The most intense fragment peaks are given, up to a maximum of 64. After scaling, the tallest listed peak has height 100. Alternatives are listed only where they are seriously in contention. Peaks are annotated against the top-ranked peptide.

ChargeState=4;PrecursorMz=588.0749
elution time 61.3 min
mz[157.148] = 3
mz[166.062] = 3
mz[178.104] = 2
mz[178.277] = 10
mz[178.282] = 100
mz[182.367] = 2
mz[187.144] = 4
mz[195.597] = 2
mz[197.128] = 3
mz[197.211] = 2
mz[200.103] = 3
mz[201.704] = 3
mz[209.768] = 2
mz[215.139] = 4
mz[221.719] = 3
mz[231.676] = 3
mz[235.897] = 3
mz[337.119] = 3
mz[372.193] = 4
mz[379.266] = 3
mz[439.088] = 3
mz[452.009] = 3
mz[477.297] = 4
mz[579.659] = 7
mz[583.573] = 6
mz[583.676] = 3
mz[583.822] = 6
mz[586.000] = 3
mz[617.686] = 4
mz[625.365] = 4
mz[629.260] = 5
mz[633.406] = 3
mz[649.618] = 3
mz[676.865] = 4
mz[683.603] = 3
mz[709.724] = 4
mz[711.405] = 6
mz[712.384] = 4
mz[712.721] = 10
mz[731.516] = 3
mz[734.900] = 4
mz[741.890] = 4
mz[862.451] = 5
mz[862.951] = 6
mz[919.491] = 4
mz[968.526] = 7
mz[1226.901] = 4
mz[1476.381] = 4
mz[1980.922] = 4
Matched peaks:
* 625.365 = y5
* 676.865 = y11^2
* 862.451 = y14^2
* 968.526 = y16^2
* 712.384 = y18^3
* 215.139 = b2
* 197.128 = b2-18
* 187.144 = a2
* 583.573 = precursor-18^4
* 583.822 = precursor-17^4
* 712.721 = y18^3 M+1
* 862.951 = y14^2 M+1
Match: LTAQVIEIEKPEEMIDLHLK (fairly confident)
Formula: C105H177N25O33S | Calculated mass: 2348.2661 Da | Precursor error: +1.9 ppm | Explained intensity: 22% | Bond coverage: 5 of 19 | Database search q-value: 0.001 | Organism: Bacillus subtilis | Precursor neutral mass: 2348.270 Da | Stretches of unproven order: L1-T2, A3-Q4, V5-I6, E7-E9, K10-I15, D16-K20

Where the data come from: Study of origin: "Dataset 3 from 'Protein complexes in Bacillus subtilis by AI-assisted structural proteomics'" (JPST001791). The sample derives from Bacillus subtilis subsp. subtilis str. 168. Sample details: strain: 168; material: cells, soluble proteome; treatment: in-cell crosslinking with DSSO; extract: crosslinked peptides enriched by cation exchange and size exclusion chromatography. Proteins were proteolysed with trypsin. MS used: Orbitrap Fusion Lumos.